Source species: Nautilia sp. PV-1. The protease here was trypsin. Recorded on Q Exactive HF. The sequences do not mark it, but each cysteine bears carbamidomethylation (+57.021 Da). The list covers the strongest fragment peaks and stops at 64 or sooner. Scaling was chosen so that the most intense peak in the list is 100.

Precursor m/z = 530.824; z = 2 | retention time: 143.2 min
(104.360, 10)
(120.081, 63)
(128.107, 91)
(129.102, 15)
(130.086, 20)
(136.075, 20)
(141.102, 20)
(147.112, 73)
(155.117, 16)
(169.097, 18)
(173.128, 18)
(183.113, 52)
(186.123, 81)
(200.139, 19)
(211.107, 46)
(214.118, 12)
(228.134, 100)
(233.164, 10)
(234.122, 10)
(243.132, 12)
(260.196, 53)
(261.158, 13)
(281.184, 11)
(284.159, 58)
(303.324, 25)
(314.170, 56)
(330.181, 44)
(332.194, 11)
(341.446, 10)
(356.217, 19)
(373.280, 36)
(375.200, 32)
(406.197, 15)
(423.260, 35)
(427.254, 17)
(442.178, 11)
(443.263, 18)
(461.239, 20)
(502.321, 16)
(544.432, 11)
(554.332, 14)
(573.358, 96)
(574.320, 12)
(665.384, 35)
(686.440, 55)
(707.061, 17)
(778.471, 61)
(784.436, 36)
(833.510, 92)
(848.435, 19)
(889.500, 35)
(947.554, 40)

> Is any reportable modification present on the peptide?
Negative.

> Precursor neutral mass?
Using (m/z − 1.00728) × 2, the mass is 1059.633 Da.

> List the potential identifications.
LNFLAEIIK
Probability: 99%

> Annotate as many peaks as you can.
147.112 [y1]; 260.196 [y2]; 373.280 [y3]; 502.321 [y4]; 573.358 [y5]; 686.440 [y6]; 833.510 [y7]; 947.554 [y8]; 228.134 [b2]; 375.200 [b3]; 129.102 [y1-18]; 130.086 [y1-17]; 211.107 [b2-17]; 200.139 [a2]; 233.164 [internal FL-28]; 243.132 [internal EI]; 261.158 [internal FL]; 314.170 [internal LAE]; 332.194 [internal FLA]; 356.217 [internal EII]; 427.254 [internal LAEI]; 461.239 [internal FLAE]; 120.081 [imm(F)]

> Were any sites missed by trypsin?
No missed cleavages.

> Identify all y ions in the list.
y1, y2, y3, y4, y5, y6, y7 and y8.

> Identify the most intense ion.
m/z 228.134 represents b2, namely the first 2 residues (LN), charge 1+.

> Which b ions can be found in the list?
b2 and b3.